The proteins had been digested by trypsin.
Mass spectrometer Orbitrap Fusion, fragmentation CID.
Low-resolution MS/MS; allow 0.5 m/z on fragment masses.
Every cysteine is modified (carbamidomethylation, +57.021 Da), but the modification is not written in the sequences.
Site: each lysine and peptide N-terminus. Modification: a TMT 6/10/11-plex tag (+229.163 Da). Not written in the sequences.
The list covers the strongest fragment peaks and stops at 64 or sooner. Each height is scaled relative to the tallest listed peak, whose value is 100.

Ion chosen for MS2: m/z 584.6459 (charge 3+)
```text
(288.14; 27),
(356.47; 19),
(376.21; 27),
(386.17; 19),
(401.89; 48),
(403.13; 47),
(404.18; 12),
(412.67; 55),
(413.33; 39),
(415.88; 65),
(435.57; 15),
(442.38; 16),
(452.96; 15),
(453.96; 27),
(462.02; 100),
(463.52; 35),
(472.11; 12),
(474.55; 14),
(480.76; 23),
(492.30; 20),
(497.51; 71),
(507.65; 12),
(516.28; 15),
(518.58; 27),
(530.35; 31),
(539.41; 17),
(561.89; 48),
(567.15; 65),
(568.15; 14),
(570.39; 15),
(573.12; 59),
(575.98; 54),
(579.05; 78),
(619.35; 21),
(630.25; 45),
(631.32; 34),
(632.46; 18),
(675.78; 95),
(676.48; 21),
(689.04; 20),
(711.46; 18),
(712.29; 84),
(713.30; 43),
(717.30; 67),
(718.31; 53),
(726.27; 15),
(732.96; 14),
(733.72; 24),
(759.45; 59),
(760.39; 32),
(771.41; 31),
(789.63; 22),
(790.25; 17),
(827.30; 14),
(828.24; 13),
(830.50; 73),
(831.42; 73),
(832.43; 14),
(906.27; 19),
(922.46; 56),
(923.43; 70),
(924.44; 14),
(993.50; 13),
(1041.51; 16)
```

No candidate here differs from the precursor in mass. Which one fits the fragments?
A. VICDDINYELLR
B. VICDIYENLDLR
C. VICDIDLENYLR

Answer: B
Matches among the b and y ions: 9 for A, 14 for B and 10 for C.

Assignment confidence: near certain
Peak annotations:
mz,ion
288.14,y2
386.17,y3-NH3
442.38,b2
462.02,y7^2
497.51,b6^2
516.28,y4
518.58,y8^2
561.89,b7^2
575.98,y9^2
630.25,y5
675.78,b9^2
712.29,y11^2
717.30,b4
732.96,b10^2
759.45,y6
760.39,y6 iso1
789.63,b11^2
830.50,b5
922.46,y7
993.50,b6